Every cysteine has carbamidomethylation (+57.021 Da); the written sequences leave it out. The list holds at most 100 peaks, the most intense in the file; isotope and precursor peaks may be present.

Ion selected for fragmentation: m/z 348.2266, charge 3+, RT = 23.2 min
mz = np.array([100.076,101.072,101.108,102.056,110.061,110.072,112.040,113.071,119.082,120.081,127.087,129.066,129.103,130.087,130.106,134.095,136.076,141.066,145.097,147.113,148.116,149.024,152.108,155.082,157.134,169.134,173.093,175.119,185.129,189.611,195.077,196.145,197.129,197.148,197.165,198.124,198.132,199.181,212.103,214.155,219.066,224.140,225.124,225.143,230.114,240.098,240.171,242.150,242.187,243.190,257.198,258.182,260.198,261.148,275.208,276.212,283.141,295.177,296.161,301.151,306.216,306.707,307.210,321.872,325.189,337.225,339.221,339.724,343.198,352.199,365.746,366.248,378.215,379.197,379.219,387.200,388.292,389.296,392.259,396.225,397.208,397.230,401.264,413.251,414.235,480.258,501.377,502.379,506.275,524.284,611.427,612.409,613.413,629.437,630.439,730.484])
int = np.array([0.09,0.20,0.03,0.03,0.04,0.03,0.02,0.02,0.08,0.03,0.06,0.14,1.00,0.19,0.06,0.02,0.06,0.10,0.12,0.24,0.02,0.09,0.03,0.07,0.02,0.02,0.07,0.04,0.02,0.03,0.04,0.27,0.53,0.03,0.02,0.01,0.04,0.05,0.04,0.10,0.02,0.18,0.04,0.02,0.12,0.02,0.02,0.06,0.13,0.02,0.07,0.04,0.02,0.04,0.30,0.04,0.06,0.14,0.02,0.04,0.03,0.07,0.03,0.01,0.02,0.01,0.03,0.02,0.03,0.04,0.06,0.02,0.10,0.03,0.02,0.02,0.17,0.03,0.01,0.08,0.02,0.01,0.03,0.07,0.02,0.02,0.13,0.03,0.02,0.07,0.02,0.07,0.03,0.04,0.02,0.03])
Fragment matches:
101.072	a1
101.108	imm K
129.103	y1-H2O
130.087	y1-NH3
130.106	y1-H2O isotope
147.113	y1
148.116	y1 isotope
214.155	a2
224.140	b2-H2O
225.124	b2-NH3
225.143	b2-H2O isotope
242.150	b2
257.198	y2-H2O
258.182	y2-NH3
275.208	y2
276.212	y2 isotope
283.141	internal ATQ-H2O
295.177	b3-H2O
296.161	b3-NH3
301.151	internal ATQ
306.707	y5-NH3²⁺
307.210	y5-NH3²⁺ isotope
325.189	internal TQI-H2O
343.198	internal TQI
365.746	y6²⁺
366.248	y6²⁺ isotope
388.292	y3
389.296	y3 isotope
392.259	y7-H2O²⁺
396.225	b4-H2O
397.208	b4-NH3
397.230	b4-H2O isotope
401.264	y7²⁺
414.235	b4
501.377	y4
502.379	y4 isotope
524.284	b5-H2O
612.409	y5-NH3
613.413	y5-NH3 isotope
629.437	y5
630.439	y5 isotope
730.484	y6
Plausible peptides:
  QLATQIIKK (99%)
PTMs: none; Mass error: +3.2 ppm; Backbone bonds with an ion: 7 of 8; Protein match: Inter-alpha-trypsin inhibitor heavy chain H1 (ITIH1, A0A9L0S1S1); Observed mass: 1041.658 Da; Order not shown by the fragments: Q1-L2

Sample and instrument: The sample was sourced from Equus caballus. Recorded for this sample: material: synovial fluid; extract: native (no depletion). Proteins were subjected to digestion with trypsin. Instrument: Q Exactive.